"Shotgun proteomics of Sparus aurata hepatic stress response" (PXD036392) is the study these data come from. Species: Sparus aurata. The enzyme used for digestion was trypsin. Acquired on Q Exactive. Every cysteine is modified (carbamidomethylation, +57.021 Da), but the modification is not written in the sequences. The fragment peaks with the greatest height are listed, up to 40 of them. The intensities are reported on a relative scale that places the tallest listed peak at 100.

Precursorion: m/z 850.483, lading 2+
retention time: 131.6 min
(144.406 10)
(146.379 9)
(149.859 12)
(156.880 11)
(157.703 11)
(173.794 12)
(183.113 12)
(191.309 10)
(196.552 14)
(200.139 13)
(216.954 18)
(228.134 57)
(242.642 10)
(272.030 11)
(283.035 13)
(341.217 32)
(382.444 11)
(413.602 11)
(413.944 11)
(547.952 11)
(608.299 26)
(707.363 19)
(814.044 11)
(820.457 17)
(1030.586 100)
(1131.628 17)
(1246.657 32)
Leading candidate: LNLLDTPLLVSSGTTR (99%)
Modified residues: none
Calculated mass: 1698.9516 Da
Explained intensity: 60%
From protein: Complement component c3b, tandem duplicate 1 (LOC115587157, A0A671TD78)
Residues: 402-417
Observed mass: 1698.951 Da
Order not shown by the fragments: L1-N2, P7-L8, S11-R16
Interpreted peaks: {"1030.586": "y10", "228.134": "b2", "341.217": "b3", "1246.657": "y12", "608.299": "y6", "707.363": "y7", "1131.628": "y11", "820.457": "y8", "200.139": "a2"}